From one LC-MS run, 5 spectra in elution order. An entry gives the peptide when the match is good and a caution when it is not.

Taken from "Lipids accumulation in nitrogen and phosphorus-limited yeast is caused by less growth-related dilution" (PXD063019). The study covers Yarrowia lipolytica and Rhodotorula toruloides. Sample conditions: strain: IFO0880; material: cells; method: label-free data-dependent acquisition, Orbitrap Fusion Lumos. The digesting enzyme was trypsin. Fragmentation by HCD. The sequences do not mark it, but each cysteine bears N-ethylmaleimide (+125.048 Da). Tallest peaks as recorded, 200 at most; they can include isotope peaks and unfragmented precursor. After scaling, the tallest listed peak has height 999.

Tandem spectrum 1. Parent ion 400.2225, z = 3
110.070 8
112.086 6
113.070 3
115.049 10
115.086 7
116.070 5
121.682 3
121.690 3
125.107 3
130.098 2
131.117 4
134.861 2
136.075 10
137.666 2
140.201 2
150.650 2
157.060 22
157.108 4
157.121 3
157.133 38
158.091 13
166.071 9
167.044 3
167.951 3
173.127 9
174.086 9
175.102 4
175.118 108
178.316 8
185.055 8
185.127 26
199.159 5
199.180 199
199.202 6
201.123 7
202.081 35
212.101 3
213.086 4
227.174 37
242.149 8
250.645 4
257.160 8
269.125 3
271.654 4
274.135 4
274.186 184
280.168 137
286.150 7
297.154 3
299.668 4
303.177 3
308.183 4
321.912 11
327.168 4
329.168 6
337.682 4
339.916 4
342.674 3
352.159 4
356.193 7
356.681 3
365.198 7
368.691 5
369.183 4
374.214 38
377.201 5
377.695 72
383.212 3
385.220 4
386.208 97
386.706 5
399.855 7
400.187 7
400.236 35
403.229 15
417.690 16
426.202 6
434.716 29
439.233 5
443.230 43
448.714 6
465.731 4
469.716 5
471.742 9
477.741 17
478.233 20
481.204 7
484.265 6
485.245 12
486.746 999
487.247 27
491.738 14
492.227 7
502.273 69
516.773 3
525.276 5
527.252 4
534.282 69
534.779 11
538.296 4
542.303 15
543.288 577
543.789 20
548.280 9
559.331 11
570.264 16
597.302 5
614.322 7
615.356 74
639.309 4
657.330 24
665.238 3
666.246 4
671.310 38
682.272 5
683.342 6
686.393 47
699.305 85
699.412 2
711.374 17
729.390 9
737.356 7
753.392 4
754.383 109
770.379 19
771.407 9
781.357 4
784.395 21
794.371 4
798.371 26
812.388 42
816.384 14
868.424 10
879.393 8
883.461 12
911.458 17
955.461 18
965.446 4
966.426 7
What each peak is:
mz,ion
175.118,y1
274.186,y2
403.229,y3
559.331,y4
280.168,y4^2+
337.682,y5^2+
771.407,y6
386.208,y6^2+
443.230,y7^2+
486.746,y8^2+
543.288,y9^2+
227.174,b2
157.108,y1-H2O
158.091,y1-NH3
257.160,y2-NH3
385.220,y3-H2O
542.303,y4-NH3
271.654,y4-NH3^2+
657.330,y5-NH3
329.168,y5-NH3^2+
753.392,y6-H2O
754.383,y6-NH3
377.201,y6-H2O^2+
377.695,y6-NH3^2+
868.424,y7-NH3
434.716,y7-NH3^2+
955.461,y8-NH3
477.741,y8-H2O^2+
478.233,y8-NH3^2+
534.282,y9-H2O^2+
199.180,a2
173.127,internal-LS-CO
174.086,internal-SN-CO
201.123,internal-LS
202.081,internal-SN
212.101,internal-NP
213.086,internal-PD
286.150,internal-RE
597.302,internal-PDREV
112.086,R-NH3 immonium
386.706,y6^2+ 13C
487.247,y8^2+ 13C
534.779,y9-H2O^2+ 13C
543.789,y9^2+ 13C
Plausible peptides:
#1 LLSNPDREVR (confident)
Theoretical neutral mass: 1197.6466 Da | Precursor mass error: -0.8 ppm | Explained intensity: 74% | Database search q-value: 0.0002 | Observed mass: 1197.646 Da

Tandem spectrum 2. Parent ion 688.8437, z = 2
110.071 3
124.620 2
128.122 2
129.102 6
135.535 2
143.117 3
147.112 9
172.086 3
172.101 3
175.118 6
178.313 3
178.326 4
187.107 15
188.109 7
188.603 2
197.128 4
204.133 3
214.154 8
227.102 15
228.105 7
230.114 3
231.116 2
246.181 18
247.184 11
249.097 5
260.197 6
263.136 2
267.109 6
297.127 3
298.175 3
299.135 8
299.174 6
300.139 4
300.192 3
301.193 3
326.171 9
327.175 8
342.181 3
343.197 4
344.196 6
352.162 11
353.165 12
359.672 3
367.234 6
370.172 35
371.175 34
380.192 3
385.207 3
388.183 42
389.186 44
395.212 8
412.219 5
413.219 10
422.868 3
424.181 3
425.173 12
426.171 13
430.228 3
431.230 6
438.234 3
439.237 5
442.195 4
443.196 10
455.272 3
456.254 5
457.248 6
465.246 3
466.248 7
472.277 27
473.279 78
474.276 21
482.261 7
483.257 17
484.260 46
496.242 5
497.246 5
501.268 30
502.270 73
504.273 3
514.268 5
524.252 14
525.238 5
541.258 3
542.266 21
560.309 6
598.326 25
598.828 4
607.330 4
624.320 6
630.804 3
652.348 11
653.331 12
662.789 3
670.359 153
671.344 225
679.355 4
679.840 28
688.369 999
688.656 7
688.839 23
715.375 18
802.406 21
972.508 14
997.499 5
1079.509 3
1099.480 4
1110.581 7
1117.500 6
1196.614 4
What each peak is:
mz,ion
147.112,y1
260.197,y2
504.273,y4
997.499,y8
1110.581,y9
624.320,y10^2+
267.109,b2
380.192,b3
1117.500,b9
129.102,y1-H2O
249.097,b2-H2O
1099.480,b9-H2O
679.840,precursor-H2O^2+
688.839,precursor^2+
110.071,H immonium
Plausible peptides:
#1 EHLHNLEEDLK (fairly confident)
Theoretical neutral mass: 1375.6732 Da | Precursor mass error: -0.3 ppm | Explained intensity: 5% | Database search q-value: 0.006 | Observed mass: 1375.673 Da

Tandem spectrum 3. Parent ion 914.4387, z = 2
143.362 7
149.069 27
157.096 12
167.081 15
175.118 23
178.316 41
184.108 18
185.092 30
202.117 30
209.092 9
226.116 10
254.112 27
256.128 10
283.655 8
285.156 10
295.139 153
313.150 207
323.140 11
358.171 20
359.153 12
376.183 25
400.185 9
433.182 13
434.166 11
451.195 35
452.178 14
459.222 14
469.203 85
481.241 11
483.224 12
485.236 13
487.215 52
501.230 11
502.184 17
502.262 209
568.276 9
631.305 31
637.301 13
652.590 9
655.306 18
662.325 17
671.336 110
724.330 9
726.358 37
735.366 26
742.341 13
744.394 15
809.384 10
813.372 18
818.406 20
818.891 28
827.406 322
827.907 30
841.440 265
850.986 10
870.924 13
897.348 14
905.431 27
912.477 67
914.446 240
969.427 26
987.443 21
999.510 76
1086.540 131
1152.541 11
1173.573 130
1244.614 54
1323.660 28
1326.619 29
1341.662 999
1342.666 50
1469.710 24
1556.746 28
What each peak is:
mz,ion
175.118,y1
502.262,y4
631.305,y5
744.394,y6
841.440,y7
912.477,y8
999.510,y9
1086.540,y10
1173.573,y11
1244.614,y12
1341.662,y13
671.336,y13^2+
1469.710,y14
735.366,y14^2+
1556.746,y15
827.406,y16^2+
870.924,y17^2+
359.153,b4
487.215,b5
655.306,b7
742.341,b8
987.443,b11
1326.619,b14
485.236,y4-NH3
1323.660,y13-H2O
662.325,y13-H2O^2+
726.358,y14-H2O^2+
818.406,y16-H2O^2+
818.891,y16-NH3^2+
254.112,b3-H2O
469.203,b5-H2O
637.301,b7-H2O
724.330,b8-H2O
969.427,b11-H2O
459.222,a5
905.431,precursor-H2O^2+
914.446,precursor^2+
157.096,internal-SP-CO
167.081,internal-SP-H2O
185.092,internal-SP
226.116,internal-QP
256.128,internal-PAS
295.139,internal-PSQ-H2O
313.150,internal-PSQ
400.185,internal-SPSQ
481.241,internal-PSQPA
501.230,internal-PASSSA
568.276,internal-PSQPAS
827.907,y16^2+ 13C
1342.666,y13 13C
Plausible peptides:
#1 SSPSQPASSSAPLEPTER (confident)
Theoretical neutral mass: 1826.8646 Da | Precursor mass error: -1.0 ppm | Explained intensity: 91% | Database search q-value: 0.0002 | Observed mass: 1826.863 Da

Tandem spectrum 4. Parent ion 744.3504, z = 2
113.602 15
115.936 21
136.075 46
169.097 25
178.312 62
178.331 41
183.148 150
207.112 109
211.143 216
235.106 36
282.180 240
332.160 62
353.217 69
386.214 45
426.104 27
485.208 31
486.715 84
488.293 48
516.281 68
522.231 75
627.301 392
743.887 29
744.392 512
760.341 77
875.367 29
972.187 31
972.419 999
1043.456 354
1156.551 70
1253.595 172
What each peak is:
mz,ion
386.214,y3
760.341,y6
875.367,y7
972.419,y8
486.715,y8^2+
1043.456,y9
522.231,y9^2+
1156.551,y10
1253.595,y11
627.301,y11^2+
235.106,b2
332.160,b3
516.281,b5
207.112,a2
169.097,internal-AP
183.148,internal-PL-CO
211.143,internal-PL
282.180,internal-PLA
136.075,Y immonium
Plausible peptides:
#1 AYPLAPDENMPNR (confident)
Theoretical neutral mass: 1486.6875 Da | Precursor mass error: -0.8 ppm | Explained intensity: 79% | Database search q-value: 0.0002 | Observed mass: 1486.686 Da

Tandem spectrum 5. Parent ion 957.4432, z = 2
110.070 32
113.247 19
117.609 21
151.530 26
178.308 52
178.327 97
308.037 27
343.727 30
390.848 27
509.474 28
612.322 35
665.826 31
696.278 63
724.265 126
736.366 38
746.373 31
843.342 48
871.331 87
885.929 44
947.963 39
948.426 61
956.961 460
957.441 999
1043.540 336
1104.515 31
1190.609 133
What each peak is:
mz,ion
746.373,y8
1043.540,y11
1190.609,y12
736.366,y15^2+
724.265,b6
871.331,b7
843.342,a7
948.426,precursor-H2O^2+
957.441,precursor^2+
110.070,H immonium
Plausible peptides:
#1 CDVSGHFPSLSPTAGTGR (tentative)
Observed mass: 1912.872 Da